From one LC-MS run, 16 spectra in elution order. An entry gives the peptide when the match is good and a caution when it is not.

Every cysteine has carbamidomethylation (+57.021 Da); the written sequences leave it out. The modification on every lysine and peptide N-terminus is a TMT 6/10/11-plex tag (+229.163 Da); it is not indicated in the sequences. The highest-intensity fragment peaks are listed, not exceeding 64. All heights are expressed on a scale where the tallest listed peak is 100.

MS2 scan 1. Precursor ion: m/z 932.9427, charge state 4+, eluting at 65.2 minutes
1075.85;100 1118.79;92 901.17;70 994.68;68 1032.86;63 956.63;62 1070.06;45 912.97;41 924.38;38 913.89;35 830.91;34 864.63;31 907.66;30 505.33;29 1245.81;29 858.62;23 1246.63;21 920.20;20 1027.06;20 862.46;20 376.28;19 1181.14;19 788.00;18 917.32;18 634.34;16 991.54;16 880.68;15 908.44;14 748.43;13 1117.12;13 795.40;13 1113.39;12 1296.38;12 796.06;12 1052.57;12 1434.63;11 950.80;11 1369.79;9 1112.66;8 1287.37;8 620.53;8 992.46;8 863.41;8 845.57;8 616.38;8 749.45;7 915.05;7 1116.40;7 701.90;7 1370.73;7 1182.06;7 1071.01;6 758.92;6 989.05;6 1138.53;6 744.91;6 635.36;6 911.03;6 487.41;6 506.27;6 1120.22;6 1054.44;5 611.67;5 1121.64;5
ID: WTHDKYQGDGIVEDEEETM[+15.9949]ENNEEK 0.99
Calculated monoisotopic mass: 3727.7404 Da; Protein match: Bcl-2-associated transcription factor 1 (BCLAF1, Q9NYF8); Taxon: Homo sapiens
Peak identities: 376.28 y1; 505.33 y2; 506.27 y2 isotope; 616.38 y3-H2O; 634.34 y3; 635.36 y3 isotope; 748.43 y4; 788.00 b16(3+); 795.40 b9(2+); 830.91 b17(3+); 845.57 y5-NH3; 862.46 y5; 863.41 y5 isotope; 864.63 b18(3+); 880.68 b11(2+); 956.63 b20(3+); 991.54 y6; 992.46 y6 isotope; 994.68 b13(2+) or b21(3+); 1032.86 b22(3+); 1075.85 b23(3+); 1118.79 b24(3+); 1121.64 y7-NH3; 1138.53 y7; 1181.14 b16(2+); 1245.81 b17(2+); 1287.37 b18-H2O(2+); 1296.38 b18(2+); 1369.79 b19(2+); 1434.63 b20(2+)

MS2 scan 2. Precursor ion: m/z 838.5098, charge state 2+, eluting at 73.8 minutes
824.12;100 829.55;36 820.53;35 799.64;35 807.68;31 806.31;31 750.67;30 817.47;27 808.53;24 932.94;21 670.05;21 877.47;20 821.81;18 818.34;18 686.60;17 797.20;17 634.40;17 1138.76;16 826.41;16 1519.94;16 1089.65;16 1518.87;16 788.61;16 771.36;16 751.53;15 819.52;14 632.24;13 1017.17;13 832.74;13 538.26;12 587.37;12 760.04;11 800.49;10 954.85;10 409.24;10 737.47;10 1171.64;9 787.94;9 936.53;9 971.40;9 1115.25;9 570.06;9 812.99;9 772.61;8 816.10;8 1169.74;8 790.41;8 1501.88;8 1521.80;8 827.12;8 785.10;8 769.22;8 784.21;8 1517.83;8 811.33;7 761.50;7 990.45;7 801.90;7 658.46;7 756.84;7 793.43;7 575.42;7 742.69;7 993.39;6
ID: KVLPLEEAYR 0.99
Calculated monoisotopic mass: 1675.0074 Da; Protein match: EH domain-containing protein 4 (EHD4, Q9H223); Taxon: Homo sapiens
Peak identities: 409.24 y3; 538.26 y4; 570.06 b6(2+); 587.37 b1; 634.40 b7(2+); 658.46 a2; 670.05 b8(2+); 686.60 b2; 799.64 b3; 800.49 b3 isotope; 829.55 precursor-H2O(2+); 877.47 y7; 990.45 y8; 1089.65 y9; 1138.76 b6; 1501.88 b9

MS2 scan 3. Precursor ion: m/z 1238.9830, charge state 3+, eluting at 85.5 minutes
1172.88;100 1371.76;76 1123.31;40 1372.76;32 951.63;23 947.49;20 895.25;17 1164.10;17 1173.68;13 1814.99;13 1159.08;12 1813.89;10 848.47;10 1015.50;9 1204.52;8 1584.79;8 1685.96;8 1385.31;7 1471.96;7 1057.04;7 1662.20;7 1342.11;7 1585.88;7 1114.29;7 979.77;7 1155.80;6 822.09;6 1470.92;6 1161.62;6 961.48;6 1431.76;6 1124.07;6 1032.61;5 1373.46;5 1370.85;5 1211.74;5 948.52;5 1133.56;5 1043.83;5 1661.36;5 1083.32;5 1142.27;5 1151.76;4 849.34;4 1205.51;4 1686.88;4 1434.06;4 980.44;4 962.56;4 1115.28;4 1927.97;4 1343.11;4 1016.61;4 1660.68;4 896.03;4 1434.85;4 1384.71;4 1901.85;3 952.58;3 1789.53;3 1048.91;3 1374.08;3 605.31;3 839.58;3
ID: HTHVQDGEAGGITQQIGATNVPLEAINEQTK 0.99
Calculated monoisotopic mass: 3713.9379 Da; Protein match: Eukaryotic translation initiation factor 5B (EIF5B, O60841); Taxon: Homo sapiens
Peak identities: 848.47 y5; 849.34 y5 isotope; 895.25 b15(2+) or b24(3+); 947.49 b6; 948.52 b6 isotope; 951.63 b16(2+); 961.48 y6; 962.56 y6 isotope; 1015.50 b18(2+); 1032.61 y7; 1057.04 b19-H2O(2+); 1123.31 b20(2+); 1133.56 b8; 1161.62 y8; 1172.88 b21(2+); 1204.52 b9; 1205.51 b9 isotope; 1342.11 b24(2+); 1371.76 y10; 1372.76 y10 isotope; 1384.71 y25(2+); 1431.76 b12; 1470.92 y11; 1584.79 y12; 1585.88 y12 isotope; 1660.68 b14; 1661.36 b30-H2O(2+); 1685.96 y13; 1686.88 y13 isotope; 1813.89 y15; 1814.99 y15 isotope; 1901.85 b16

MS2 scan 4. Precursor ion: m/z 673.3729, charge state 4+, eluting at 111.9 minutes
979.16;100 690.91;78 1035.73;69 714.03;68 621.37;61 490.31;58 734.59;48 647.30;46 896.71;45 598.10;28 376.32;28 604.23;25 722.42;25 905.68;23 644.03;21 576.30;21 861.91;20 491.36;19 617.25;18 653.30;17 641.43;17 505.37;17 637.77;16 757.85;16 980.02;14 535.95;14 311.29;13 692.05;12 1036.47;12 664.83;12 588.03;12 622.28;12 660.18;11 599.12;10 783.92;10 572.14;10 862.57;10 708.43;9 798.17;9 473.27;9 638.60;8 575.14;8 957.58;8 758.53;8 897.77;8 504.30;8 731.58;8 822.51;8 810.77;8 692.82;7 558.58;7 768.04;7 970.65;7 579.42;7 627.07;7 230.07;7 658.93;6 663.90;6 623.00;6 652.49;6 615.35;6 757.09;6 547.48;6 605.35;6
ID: GQLNADEISLRPAQSFLMNK 0.99
Calculated monoisotopic mass: 2689.4627 Da; Protein match: Eukaryotic translation initiation factor 4 gamma 2 (EIF4G2, P78344); Taxon: Homo sapiens
Peak identities: 311.29 y3(2+); 376.32 y1; 473.27 y2-NH3; 490.31 y2; 491.36 y2 isotope; 621.37 y3; 622.28 y3 isotope; 627.07 b10-H2O(2+); 660.18 y15(3+); 714.03 b11(2+); 734.59 y4; 798.17 b13(2+); 861.91 b14(2+); 896.71 b15-H2O(2+); 905.68 b15(2+); 957.58 b7; 979.16 b16(2+); 1035.73 b17(2+)

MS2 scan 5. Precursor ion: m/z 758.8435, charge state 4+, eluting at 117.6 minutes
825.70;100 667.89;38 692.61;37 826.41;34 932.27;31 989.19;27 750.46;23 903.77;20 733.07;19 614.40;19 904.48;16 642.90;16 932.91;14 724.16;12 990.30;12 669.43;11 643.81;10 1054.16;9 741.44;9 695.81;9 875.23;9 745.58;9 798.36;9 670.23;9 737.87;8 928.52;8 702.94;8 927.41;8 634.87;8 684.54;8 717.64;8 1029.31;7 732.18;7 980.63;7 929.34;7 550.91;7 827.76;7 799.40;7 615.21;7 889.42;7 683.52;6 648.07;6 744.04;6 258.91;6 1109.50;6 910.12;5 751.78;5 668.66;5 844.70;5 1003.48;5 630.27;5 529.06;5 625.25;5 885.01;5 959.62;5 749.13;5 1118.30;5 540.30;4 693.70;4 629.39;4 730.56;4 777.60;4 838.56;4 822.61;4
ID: FYEEEENGGVWEGFGDFSPTDVHR 0.99
Calculated monoisotopic mass: 3031.3463 Da; Protein match: Nuclear factor NF-kappa-B p105 subunit (NFKB1, P19838); Taxon: Homo sapiens
Peak identities: 540.30 b2; 614.40 b8(2+); 642.90 b9(2+); 667.89 y12(2+); 669.43 b3; 692.61 b10(2+) or b16(3+); 702.94 y19(3+); 724.16 y6; 798.36 b4; 825.70 y14(2+); 875.23 y15(2+); 903.77 y16(2+); 927.41 b5; 932.27 y17(2+); 989.19 y18(2+)

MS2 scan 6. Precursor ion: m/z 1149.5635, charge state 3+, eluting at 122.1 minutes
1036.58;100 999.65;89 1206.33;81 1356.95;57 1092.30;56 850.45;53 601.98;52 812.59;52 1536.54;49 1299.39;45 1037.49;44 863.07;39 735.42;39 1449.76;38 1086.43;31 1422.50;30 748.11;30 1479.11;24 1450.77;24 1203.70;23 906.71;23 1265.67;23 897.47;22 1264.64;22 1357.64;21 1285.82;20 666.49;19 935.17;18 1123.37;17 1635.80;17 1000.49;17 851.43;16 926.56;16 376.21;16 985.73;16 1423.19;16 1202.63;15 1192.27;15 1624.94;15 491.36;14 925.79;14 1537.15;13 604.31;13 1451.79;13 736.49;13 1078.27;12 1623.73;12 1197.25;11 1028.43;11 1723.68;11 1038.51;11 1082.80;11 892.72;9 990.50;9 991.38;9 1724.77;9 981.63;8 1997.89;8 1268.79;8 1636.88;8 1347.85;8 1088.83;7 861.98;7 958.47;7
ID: LKEEEDEYETSGEGQDIWDMLDK 0.99
Calculated monoisotopic mass: 3445.6691 Da; Protein match: Tyrosyl-DNA phosphodiesterase 1 (TDP1, Q9NUW8); Taxon: Homo sapiens
Peak identities: 376.21 y1; 491.36 y2; 601.98 b6(2+); 604.31 y3; 666.49 b7(2+); 735.42 y4; 736.49 y4 isotope; 748.11 b8(2+); 812.59 b9(2+); 850.45 y5; 851.43 y5 isotope; 861.98 y13(2+); 863.07 b10(2+); 897.47 b11-H2O(2+); 906.71 b11(2+); 935.17 b12(2+); 958.47 b4; 990.50 b13-H2O(2+); 999.65 b13(2+); 1028.43 b14(2+); 1036.58 y6; 1037.49 y6 isotope; 1092.30 b15(2+); 1123.37 y17(2+); 1197.25 b17-H2O(2+); 1202.63 b6; 1206.33 b17(2+); 1264.64 y8; 1299.39 b18(2+); 1347.85 b19-H2O(2+); 1356.95 b19(2+); 1422.50 b20(2+); 1449.76 y10; 1450.77 y10 isotope; 1479.11 b21(2+); 1536.54 b22(2+); 1623.73 b9; 1635.80 y12; 1636.88 y12 isotope; 1997.89 b13

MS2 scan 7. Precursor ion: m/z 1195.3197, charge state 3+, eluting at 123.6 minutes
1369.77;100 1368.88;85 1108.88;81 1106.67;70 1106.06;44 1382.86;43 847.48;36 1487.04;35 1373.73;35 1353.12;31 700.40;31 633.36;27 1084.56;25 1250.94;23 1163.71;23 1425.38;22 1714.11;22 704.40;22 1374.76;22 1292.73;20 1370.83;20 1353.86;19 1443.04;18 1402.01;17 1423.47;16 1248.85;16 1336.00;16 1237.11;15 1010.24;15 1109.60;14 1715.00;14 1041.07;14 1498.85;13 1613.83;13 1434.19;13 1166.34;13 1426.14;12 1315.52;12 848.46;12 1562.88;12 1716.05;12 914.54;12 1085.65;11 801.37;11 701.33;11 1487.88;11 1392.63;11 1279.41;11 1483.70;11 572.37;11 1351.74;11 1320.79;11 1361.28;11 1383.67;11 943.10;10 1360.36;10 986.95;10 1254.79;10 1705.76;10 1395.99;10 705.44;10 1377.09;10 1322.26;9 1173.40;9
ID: TLQQFPGGSIDLQKEDNGIGILTLNNPSR 0.99
Calculated monoisotopic mass: 3582.9412 Da; Protein match: Ethylmalonyl-CoA decarboxylase (ECHDC1, Q9NTX5); Taxon: Homo sapiens
Peak identities: 572.37 b3; 700.40 y6 or b4; 801.37 y7; 847.48 b5; 848.46 b5 isotope; 914.54 y8; 1084.56 y10; 1085.65 y10 isotope; 1106.06 y18(2+); 1108.88 b16(2+); 1163.71 y19(2+); 1250.94 b19(2+); 1254.79 y12; 1279.41 b20(2+); 1320.79 y23(2+); 1336.00 b21(2+); 1351.74 y13-NH3; 1360.36 y24-H2O(2+); 1368.88 y13; 1373.73 b11; 1374.76 b11 isotope; 1443.04 b23(2+) or y25(2+); 1483.70 y14; 1705.76 b28(2+)

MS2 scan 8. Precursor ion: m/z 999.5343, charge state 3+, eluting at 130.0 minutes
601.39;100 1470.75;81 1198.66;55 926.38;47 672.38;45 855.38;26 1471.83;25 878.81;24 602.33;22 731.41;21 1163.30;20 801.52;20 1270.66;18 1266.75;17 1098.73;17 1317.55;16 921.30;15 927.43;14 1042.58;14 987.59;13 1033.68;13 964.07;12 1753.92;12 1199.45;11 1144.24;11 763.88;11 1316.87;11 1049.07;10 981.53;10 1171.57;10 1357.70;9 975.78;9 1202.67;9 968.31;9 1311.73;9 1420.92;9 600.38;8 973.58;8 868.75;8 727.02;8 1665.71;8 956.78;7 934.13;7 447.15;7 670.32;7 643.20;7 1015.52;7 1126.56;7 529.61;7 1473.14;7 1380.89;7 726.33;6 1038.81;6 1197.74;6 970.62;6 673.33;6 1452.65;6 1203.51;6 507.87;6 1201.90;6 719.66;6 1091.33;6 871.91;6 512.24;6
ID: AEVMAPDVEVSLPSVEVDVEAPGAK 0.98
Calculated monoisotopic mass: 2995.5829 Da; Protein match: Protein AHNAK2 (AHNAK2, Q8IVF2); Taxon: Homo sapiens
Peak identities: 601.39 y4; 602.33 y4 isotope; 672.38 y5; 673.33 y5 isotope; 727.02 b12-H2O(2+); 731.41 b5; 763.88 y13(2+); 801.52 y6; 868.75 b15-H2O(2+); 1015.52 y8; 1042.58 b8; 1049.07 b18(2+); 1098.73 b19(2+); 1163.30 b20(2+); 1171.57 b9; 1198.66 b21(2+); 1266.75 b23-H2O(2+); 1270.66 b10; 1357.70 b11; 1470.75 b12; 1471.83 b12 isotope; 1753.92 b15

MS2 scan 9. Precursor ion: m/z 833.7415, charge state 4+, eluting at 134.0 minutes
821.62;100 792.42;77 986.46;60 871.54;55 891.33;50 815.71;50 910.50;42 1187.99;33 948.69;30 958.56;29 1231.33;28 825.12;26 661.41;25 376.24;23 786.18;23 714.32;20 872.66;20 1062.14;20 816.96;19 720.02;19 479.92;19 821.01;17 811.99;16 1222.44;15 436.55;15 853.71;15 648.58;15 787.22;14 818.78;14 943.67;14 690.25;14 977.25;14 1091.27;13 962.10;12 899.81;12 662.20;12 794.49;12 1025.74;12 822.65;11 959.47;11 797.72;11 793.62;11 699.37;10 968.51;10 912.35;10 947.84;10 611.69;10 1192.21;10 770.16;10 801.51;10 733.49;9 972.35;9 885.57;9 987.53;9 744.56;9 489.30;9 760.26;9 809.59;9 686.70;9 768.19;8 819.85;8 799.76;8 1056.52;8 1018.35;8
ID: DVVHLDLKPQNILLTSESPLGDIK 0.99
Calculated monoisotopic mass: 3330.9371 Da; Protein match: Serine/threonine-protein kinase 17A (STK17A, Q9UEE5); Taxon: Homo sapiens
Peak identities: 376.24 y1; 479.92 y7(2+); 489.30 y2; 661.41 y4; 792.42 b17(3+); 821.62 b18(3+); 871.54 y6; 872.66 y6 isotope; 891.33 b20(3+); 910.50 b21(3+); 958.56 y7; 959.47 y7 isotope; 986.46 b23(3+); 1187.99 b17(2+); 1231.33 b18(2+)

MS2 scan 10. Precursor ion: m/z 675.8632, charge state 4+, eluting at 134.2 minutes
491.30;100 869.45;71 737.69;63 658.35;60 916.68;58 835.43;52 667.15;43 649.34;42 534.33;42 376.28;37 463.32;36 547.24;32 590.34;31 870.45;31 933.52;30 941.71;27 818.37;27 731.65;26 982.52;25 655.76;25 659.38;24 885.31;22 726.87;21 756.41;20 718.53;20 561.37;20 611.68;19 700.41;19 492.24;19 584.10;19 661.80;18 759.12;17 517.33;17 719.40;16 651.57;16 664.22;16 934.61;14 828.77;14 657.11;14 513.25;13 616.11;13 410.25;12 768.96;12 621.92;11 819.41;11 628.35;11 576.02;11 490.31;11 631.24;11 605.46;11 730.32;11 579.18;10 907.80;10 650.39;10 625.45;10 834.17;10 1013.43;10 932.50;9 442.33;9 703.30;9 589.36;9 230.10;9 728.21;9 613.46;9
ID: YSEFLPSMQSAQGLITQVDK 0.99
Calculated monoisotopic mass: 2699.4246 Da; Protein match: Centromere/kinetochore protein zw10 homolog (ZW10, O43264); Taxon: Homo sapiens
Peak identities: 376.28 y1; 410.25 y5(2+); 491.30 y2; 492.24 y2 isotope; 590.34 y3; 616.11 y9(2+); 651.57 y10(2+); 700.41 b10(2+) or y4-H2O; 718.53 y4; 726.87 b11-H2O(2+); 756.41 b4; 759.12 y12(2+); 869.45 b5; 870.45 b5 isotope; 916.68 y15(2+); 932.50 y6 or b15-H2O(2+); 941.71 b15(2+)

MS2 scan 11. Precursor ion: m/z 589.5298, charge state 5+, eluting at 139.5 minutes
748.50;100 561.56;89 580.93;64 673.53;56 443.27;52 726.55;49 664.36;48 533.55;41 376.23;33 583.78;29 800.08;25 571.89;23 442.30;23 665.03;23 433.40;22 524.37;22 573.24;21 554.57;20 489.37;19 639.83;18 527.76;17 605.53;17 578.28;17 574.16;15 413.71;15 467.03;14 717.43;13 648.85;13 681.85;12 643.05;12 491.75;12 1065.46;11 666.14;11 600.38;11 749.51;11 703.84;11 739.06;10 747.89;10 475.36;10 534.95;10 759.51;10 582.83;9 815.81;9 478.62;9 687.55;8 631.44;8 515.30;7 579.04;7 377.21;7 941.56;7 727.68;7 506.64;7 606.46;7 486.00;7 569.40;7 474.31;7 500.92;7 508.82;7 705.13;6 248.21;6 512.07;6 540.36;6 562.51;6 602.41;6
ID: LAADPSVVNLGQGFPDISPPTYVK 0.90
Calculated monoisotopic mass: 2942.6159 Da; Protein match: Kynurenine--oxoglutarate transaminase 3 (KYAT3, Q6YP21); Taxon: Homo sapiens
Peak identities: 376.23 y1; 377.21 y1 isotope; 475.36 y2; 600.38 b4; 673.53 y10(2+); 717.43 b13-H2O(2+); 726.55 b13(2+); 800.08 b14(2+)

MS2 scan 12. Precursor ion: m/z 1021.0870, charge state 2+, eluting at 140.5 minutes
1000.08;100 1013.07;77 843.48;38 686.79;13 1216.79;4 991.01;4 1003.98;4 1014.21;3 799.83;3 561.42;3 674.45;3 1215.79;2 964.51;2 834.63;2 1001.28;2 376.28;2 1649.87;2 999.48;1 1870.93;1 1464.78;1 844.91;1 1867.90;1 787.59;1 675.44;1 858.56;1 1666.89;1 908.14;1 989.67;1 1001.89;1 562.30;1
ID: GSGKRPAAAAAAGSASPR 0.60
Peak identities: 834.63 y16(2+); 1013.07 precursor-NH3(2+)

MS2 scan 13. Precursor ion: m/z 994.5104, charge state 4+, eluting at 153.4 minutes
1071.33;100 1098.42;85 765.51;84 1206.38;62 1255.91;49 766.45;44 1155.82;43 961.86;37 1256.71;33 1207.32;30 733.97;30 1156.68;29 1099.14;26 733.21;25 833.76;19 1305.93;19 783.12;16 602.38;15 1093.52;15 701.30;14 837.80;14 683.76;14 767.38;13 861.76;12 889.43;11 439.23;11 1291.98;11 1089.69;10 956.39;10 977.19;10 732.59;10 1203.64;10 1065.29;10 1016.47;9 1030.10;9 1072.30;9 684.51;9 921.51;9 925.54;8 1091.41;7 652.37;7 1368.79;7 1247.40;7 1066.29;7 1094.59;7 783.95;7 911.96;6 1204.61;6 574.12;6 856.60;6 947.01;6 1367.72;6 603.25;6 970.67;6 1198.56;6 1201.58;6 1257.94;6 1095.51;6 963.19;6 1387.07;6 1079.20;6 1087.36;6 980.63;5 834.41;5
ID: AGFFLPPDEYVVTDPEQEKNFGFSLQDALSR 0.90
Calculated monoisotopic mass: 3974.0144 Da; Protein match: Mediator of DNA damage checkpoint protein 1 (MDC1, Q14676); Taxon: Homo sapiens
Peak identities: 602.38 b9(2+); 652.37 b4; 732.59 y17(3+); 765.51 b5; 766.45 b5 isotope; 783.12 b12(2+); 856.60 y13(2+); 889.43 y8; 1071.33 y26(3+); 1093.52 y10; 1094.59 y10 isotope; 1098.42 y17(2+); 1155.82 y18(2+); 1203.64 b9; 1204.61 b9 isotope; 1206.38 y19(2+); 1255.91 y20(2+)

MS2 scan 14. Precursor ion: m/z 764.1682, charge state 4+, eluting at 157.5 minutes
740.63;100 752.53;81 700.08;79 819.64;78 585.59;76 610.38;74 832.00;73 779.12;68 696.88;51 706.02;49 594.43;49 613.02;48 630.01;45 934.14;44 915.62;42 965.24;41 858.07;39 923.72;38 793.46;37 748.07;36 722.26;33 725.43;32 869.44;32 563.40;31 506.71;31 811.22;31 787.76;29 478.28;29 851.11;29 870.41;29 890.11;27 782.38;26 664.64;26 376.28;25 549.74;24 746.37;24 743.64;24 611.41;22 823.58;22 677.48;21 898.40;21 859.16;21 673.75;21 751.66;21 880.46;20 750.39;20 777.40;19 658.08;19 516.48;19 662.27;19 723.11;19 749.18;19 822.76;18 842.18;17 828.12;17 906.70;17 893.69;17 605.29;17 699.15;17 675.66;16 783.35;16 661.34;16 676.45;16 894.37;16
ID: LLLLFADTAASASASAPAAAAASGDPGPALR 0.90
Calculated monoisotopic mass: 3052.6396 Da; Protein match: Lysine-specific demethylase 3B (KDM3B, Q7LBC6); Taxon: Homo sapiens
Peak identities: 610.38 y6; 611.41 y6 isotope; 661.34 y15(2+); 696.88 y16(2+); 725.43 y7; 740.63 y17(2+); 782.38 y8; 783.35 y8 isotope; 819.64 y19(2+); 869.44 y9; 898.40 y21(2+); 906.70 b17-H2O(2+); 915.62 b17(2+); 934.14 y22(2+)

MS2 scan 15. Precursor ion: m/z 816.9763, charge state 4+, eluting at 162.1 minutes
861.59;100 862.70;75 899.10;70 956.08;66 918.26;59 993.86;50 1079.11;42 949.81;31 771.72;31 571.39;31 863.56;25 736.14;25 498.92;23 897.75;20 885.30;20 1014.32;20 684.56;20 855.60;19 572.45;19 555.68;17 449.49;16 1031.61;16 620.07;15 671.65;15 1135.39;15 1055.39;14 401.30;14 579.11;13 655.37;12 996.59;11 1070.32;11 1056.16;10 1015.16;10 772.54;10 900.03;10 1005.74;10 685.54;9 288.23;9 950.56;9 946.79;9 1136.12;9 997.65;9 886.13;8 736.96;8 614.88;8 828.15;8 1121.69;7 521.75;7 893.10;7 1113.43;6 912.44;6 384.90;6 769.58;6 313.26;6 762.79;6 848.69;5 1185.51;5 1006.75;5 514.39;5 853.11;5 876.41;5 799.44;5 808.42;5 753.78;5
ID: VAIAALEVLEEENLAENADKLGIILR 0.99
Calculated monoisotopic mass: 3263.8746 Da; Protein match: Ornithine aminotransferase, mitochondrial (OAT, P04181); Taxon: Homo sapiens
Peak identities: 288.23 y2; 401.30 y3; 514.39 y4; 571.39 y5; 579.11 y8(2+); 655.37 b5; 671.65 y10(2+); 684.56 y6; 685.54 y6 isotope; 736.14 y11(2+); 771.72 y12(2+); 828.15 y13(2+); 885.30 y14(2+); 897.75 b7; 918.26 y23(3+); 949.81 y15(2+); 956.08 y24(3+); 996.59 b8; 997.65 b8 isotope; 1014.32 y16(2+); 1055.39 b18(2+); 1135.39 y18(2+)

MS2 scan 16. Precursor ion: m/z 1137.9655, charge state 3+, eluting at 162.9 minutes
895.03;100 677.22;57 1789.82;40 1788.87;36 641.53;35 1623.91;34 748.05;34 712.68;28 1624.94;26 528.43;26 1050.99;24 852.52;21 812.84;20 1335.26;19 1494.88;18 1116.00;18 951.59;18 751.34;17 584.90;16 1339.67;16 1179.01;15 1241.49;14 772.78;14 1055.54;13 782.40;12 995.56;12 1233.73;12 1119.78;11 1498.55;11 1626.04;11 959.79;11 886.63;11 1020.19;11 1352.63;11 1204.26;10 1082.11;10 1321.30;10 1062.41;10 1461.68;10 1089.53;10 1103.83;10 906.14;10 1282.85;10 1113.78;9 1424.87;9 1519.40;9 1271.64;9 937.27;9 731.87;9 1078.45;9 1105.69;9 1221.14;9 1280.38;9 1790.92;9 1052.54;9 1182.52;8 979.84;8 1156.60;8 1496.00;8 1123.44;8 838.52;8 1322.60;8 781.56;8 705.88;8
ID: TVLLSLQALLAAAEPDDPQDAVVANQYK 0.90
Calculated monoisotopic mass: 3410.8703 Da; Protein match: Ubiquitin-conjugating enzyme E2 K (UBE2K, P61086); Taxon: Homo sapiens
Peak identities: 641.53 b10(2+); 677.22 b11(2+); 748.05 b13(2+); 781.56 y4; 812.84 b14(2+); 838.52 b6-H2O; 852.52 y5; 895.03 y14(2+); 951.59 y6; 959.79 y15(2+); 1055.54 b8; 1179.01 y20(2+); 1271.64 b23-H2O(2+); 1335.26 y23(2+); 1461.68 y11; 1494.88 b13; 1496.00 b13 isotope; 1623.91 b14; 1624.94 b14 isotope; 1788.87 y14; 1789.82 y14 isotope

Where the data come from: This sample is of Homo sapiens origin. Recorded for this sample: fraction: 18. Protease: trypsin. The fragmentation method was CID, and the measurements were made on Orbitrap Fusion Lumos. Fragment m/z values are accurate only to about 0.5.